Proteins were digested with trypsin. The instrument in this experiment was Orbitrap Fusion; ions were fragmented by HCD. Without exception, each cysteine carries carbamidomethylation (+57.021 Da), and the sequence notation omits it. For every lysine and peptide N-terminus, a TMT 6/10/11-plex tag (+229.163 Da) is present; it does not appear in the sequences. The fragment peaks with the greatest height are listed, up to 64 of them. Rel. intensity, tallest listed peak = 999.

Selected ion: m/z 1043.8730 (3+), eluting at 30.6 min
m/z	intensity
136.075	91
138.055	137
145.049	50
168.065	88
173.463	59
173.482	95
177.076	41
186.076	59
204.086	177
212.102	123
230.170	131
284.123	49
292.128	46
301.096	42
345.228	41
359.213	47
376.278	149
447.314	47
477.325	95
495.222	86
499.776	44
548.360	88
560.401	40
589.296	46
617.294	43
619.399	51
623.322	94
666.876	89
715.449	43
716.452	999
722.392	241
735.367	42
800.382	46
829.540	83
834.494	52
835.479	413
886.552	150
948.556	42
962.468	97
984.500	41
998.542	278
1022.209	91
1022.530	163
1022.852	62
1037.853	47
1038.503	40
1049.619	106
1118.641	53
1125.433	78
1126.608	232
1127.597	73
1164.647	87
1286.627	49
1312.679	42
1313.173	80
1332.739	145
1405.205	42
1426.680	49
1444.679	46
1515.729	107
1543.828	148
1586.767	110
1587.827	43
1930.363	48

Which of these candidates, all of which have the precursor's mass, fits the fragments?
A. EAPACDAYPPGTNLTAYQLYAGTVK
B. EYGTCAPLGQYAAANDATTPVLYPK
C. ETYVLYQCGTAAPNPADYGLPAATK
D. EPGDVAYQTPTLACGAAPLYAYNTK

Candidate C.

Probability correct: 0.99
Fragment annotation: Imm-Y at 136.075, int PN at 212.102, whole tag at 230.170, int PAD at 284.123, int YQ at 292.128, b1 at 359.213, y1 at 376.278, y2 at 477.325, int PNPAD at 495.222, y3 at 548.360, int PADYGL at 617.294, y4 at 619.399, b3 at 623.322, y11^2 at 666.876, y5 at 716.452, b4 at 722.392, y6 at 829.540, b5 at 835.479, y7 at 886.552, b6 at 998.542, precursor-H2O^3 at 1037.853, y8 at 1049.619, b7 at 1126.608, y9 at 1164.647, b8 at 1286.627, y11 at 1332.739, b10-H2O at 1426.680, b10 at 1444.679, b11 at 1515.729, y13 at 1543.828, b12 at 1586.767